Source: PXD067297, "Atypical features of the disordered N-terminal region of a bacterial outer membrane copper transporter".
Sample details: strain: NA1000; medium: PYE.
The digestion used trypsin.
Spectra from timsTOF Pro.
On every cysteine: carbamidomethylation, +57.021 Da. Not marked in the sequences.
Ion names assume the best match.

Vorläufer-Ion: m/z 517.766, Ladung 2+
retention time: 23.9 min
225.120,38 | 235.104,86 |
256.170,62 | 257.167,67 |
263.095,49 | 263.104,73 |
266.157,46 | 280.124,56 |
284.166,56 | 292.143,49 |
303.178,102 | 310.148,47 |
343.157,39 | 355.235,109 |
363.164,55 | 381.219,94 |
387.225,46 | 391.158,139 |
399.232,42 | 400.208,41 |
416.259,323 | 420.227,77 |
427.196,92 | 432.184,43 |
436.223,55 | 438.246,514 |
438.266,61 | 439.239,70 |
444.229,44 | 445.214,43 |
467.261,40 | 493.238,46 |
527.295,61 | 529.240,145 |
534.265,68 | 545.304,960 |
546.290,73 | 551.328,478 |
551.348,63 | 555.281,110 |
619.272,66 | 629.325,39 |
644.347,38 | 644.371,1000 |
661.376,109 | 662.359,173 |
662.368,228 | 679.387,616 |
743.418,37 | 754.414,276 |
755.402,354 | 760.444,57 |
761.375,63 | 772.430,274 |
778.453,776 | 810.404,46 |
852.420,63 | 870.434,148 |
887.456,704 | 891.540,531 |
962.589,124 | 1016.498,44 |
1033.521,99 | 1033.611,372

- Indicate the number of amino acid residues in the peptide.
  It has 8 residues.

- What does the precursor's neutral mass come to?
  In daltons, 1033.517, from (m/z − 1.00728) × 2.

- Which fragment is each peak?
  644.371	y_5
545.304	y_4
887.456	y_7
755.402	y_6-NH3
416.259	y_3
772.430	y_6
870.434	y_7-NH3
391.158	b_3
303.178	y_2
235.104	a_2
263.104	b_2
619.272	b_5
527.295	y_4-H2O
363.164	a_3
444.229	y_7++
399.232	y_3-NH3

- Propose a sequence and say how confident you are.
  FDQVQ[Deamidated]LQR
P(correct): 0.99

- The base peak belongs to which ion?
  The peak at m/z 644.371 is the ion y_5, which here means the last 5 residues (VQLQR), charge 1+.

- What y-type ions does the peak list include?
  y2, y3, y4, y5, y6 and y7.

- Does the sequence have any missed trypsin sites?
  No site was missed.

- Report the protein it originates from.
  Cytochrome c1 (CCNA_00507, A0A0H3C704), residues 43 to 50.